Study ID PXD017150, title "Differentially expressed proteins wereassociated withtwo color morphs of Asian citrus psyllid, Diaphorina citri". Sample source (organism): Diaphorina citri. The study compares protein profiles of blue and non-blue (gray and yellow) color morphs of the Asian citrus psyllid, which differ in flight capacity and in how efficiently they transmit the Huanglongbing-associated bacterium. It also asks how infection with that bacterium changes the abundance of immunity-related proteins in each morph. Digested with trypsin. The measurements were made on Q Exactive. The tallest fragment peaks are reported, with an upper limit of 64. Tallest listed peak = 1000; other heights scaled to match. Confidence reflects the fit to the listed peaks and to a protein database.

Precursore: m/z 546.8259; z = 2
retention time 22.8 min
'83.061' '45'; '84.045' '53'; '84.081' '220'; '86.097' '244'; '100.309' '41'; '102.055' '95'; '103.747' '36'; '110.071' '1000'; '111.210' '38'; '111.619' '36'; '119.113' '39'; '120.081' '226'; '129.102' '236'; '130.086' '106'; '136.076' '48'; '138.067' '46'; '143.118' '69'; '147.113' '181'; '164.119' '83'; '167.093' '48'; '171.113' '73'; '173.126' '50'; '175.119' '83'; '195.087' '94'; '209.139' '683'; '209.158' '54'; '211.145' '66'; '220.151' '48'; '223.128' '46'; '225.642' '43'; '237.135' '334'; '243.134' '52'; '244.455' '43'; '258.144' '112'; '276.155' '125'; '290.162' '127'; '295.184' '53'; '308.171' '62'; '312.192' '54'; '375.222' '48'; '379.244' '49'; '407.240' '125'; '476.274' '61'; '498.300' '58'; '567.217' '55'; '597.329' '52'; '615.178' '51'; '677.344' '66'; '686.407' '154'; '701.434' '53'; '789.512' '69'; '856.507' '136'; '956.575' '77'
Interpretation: HVAVPITVEK
Certainty: confident, 99%
Mods: none | Formula: C50H85N13O14 | Calculated monoisotopic mass: 1091.6339 Da | Mass error: +3.1 ppm | Share of listed intensity explained: 73% | Backbone bonds with an ion: 8 of 9 | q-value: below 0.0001 | Measured neutral mass: 1091.637 Da | Order taken from the database: H1-V2
Ions assigned: Imm-H (110.071), a2+ (209.139), b2+ (237.135), Imm-L/I (86.097), y1-H2O+ (129.102), Imm-K-NH3 (84.081), y1+ (147.113), y6+ (686.407), y8+ (856.507), b3-H2O+ (290.162), b4+ (407.240), y2+ (276.155), y2-H2O+ (258.144), y1-NH3+ (130.086), Imm-E (102.055), int(VA) (171.113), int(VA-CO) (143.118), int(PI) (211.145), b3+ (308.171), y4+ (476.274), int(PIT) (312.192), y5++ (295.184), Imm-E-H2O (84.045), a4+ (379.244), y3+ (375.222)